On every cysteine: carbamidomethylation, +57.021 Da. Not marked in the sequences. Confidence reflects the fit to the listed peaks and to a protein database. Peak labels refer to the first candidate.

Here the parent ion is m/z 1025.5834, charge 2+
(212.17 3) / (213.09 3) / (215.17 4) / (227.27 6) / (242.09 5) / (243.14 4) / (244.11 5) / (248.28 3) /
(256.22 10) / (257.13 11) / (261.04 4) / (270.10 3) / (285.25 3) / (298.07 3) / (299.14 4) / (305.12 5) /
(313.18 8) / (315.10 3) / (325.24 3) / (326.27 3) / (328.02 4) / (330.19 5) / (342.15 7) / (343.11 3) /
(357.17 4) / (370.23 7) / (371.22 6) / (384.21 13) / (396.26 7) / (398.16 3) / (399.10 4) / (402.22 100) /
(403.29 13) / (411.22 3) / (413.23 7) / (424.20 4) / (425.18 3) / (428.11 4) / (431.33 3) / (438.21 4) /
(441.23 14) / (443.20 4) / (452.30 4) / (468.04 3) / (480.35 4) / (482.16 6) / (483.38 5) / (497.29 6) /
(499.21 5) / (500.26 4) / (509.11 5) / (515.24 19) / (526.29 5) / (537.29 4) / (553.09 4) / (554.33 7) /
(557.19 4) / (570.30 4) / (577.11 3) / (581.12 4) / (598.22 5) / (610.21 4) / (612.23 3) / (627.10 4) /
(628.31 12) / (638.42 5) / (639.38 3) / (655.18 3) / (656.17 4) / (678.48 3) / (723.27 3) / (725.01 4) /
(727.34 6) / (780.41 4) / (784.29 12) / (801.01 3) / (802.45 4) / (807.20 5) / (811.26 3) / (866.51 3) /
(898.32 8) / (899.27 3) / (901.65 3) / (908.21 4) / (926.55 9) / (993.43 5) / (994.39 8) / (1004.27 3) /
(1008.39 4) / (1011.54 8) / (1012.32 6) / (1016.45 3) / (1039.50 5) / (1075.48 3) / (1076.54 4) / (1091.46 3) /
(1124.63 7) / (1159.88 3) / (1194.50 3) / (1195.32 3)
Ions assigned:
- 402.22: y4
- 515.24: y5
- 441.23: b5
- 403.29: y4 M+1
- 384.21: y4-H2O
- 784.29: y8
- 628.31: y6
- 256.22: b3
- 926.55: b9
- 994.39: y10-NH3
- 313.18: b4
- 554.33: b6
- 413.23: a5
- 727.34: y7
- 526.29: a6
- 305.12: y3
- 1039.50: b10
- 537.29: b6-NH3
- 424.20: b5-NH3
- 811.26: b8
Proposed peptide: ALAGQLEQDILNGVLLPGTK, tentative, 50%; alternatively ALAGQLEQDIINGVLIPGTK, tentative, 50%

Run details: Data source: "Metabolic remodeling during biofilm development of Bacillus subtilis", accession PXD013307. The sample analysed here came from Bacillus subtilis subsp. subtilis NCIB 3610 = ATCC 6051 = DSM 10. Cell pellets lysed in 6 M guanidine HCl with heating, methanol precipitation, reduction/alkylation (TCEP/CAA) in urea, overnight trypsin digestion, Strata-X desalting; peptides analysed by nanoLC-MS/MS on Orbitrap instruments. Proteolysis: trypsin. The technique used to fragment the peptides was HCD. Expect fragment mass errors of up to 0.5 m/z.